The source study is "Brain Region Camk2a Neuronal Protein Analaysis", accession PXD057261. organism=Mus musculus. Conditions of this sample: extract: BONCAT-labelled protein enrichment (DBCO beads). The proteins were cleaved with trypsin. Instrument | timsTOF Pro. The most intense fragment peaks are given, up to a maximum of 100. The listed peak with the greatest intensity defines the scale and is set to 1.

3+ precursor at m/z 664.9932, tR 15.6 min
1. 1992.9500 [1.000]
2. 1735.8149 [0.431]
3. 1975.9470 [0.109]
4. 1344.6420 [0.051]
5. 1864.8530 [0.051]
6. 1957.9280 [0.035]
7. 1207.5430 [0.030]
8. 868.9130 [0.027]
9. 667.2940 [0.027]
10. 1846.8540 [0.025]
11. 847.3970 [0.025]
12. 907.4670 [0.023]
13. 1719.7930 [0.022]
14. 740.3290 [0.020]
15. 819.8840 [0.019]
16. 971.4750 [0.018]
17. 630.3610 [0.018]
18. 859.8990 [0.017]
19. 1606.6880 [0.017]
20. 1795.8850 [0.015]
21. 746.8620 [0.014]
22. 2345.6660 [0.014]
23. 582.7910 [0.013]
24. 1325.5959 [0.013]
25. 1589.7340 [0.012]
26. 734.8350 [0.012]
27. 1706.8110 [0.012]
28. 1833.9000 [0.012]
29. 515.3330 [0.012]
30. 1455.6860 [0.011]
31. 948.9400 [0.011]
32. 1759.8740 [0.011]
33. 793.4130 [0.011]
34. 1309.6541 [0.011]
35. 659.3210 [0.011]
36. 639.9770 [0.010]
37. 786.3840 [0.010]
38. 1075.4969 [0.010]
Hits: {"KEPFFHGQDNYDQLVR": 0.99}
Molecular formula: C90H129N25O27; Monoisotopic mass: 1991.9490 Da; Intensity explained: 79%; Bonds covered: 12 of 15; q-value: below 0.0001; Protein match: Casein kinase II subunit alpha' (Csnk2a2, O54833); Location: 230-245; Organism: Mus musculus; Observed mass: 1991.958 Da; Stretches of unproven order: G7-Q8, V15-R16
Explained peaks: y4+ (515.3330); y5+ (630.3610); y6+ (793.4130); y7+ (907.4670); y11+ (1344.6420); y13++ (819.8840); y14+ (1735.8149); y15+ (1864.8530); b6+ (786.3840); b8+ (971.4750); b13+ (1606.6880); b14+ (1719.7930); y14-NH3++ (859.8990); y15-H2O+ (1846.8540); parent-NH3+++ (659.3210); parent+ (1992.9500)